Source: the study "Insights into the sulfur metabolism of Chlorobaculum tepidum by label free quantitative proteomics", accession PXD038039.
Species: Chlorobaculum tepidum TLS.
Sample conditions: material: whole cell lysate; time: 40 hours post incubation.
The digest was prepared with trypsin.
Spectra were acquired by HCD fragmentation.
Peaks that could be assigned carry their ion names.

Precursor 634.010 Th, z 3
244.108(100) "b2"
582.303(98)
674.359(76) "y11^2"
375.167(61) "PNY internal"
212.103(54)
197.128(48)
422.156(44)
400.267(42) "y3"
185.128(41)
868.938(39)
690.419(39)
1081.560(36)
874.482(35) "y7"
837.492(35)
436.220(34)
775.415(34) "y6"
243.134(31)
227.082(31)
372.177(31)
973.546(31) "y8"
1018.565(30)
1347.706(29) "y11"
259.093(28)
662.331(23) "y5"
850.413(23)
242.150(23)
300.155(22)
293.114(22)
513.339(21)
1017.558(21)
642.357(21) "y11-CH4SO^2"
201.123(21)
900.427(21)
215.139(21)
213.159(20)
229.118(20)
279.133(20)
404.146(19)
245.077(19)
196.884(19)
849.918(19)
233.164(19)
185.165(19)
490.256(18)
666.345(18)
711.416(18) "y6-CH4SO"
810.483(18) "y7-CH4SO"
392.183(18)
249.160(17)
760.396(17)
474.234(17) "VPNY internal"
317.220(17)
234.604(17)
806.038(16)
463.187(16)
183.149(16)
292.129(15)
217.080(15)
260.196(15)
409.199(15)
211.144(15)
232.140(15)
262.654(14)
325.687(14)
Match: WGIPVPNYVVIM[Oxidation]DPKR (prob. 90%)
Elemental formula: C89H138N22O22S
Theoretical neutral mass: 1899.0077 Da
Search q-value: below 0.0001
Source protein: Citrate lyase, subunit1 (CT1089, Q8KDG1)
Residues: 16-31
Order not shown by the fragments: W1-G2, I3-V5, P6-Y8, M12-D13, P14-R16